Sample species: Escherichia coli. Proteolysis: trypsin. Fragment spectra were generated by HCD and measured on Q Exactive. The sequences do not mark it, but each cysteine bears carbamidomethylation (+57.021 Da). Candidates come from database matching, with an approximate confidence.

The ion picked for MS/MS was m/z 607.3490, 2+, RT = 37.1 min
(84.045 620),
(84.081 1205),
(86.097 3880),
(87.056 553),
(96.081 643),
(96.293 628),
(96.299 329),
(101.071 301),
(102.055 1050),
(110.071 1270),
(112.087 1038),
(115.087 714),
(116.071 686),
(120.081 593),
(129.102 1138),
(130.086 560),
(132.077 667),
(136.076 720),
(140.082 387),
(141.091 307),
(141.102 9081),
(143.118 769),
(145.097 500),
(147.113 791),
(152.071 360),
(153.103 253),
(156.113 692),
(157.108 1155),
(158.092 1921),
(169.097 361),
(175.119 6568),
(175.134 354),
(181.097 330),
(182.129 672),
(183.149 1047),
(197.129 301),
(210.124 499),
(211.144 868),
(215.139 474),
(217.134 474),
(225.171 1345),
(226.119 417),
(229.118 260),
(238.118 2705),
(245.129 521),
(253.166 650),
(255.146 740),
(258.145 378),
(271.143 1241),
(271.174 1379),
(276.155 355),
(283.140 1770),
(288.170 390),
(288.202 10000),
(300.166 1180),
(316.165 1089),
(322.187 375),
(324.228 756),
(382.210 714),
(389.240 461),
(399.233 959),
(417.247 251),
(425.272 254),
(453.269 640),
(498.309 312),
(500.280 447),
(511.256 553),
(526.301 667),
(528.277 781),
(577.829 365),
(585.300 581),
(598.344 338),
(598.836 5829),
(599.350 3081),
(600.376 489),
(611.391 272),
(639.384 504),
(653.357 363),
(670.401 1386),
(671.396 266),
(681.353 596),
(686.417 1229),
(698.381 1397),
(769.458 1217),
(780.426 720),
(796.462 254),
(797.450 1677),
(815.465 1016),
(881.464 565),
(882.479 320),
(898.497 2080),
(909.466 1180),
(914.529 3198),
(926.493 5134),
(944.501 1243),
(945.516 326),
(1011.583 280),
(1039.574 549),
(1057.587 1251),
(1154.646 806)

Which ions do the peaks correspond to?
- imm(E-H2O), 84.045
- imm(L/I), 86.097
- imm(E), 102.055
- imm(R-NH3), 112.087
- y1-H2O, 157.108
- y1-NH3, 158.092
- y1, 175.119
- internal VE, 229.118
- b2-NH3, 253.166
- y2-NH3, 271.174
- y2, 288.202
- b3-NH3, 382.210
- b3, 399.233
- y3, 417.247
- y4-H2O, 498.309
- a4, 500.280
- b4-NH3, 511.256
- b4, 528.277
- b5, 585.300
- parent-H2O²⁺, 598.344
- parent-NH3²⁺, 598.836
- y5-H2O, 611.391
- b6-NH3, 681.353
- y6, 686.417
- b6, 698.381
- a7, 769.458
- b7-NH3, 780.426
- b7, 797.450
- y7, 815.465
- a8, 898.497
- b8-NH3, 909.466
- b8, 926.493
- y8, 944.501
- a9, 1011.583
- b9, 1039.574
- y9, 1057.587

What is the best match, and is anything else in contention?
RLEEGLVELR
Confidence: very high, 99%
Not ruled out: nothing close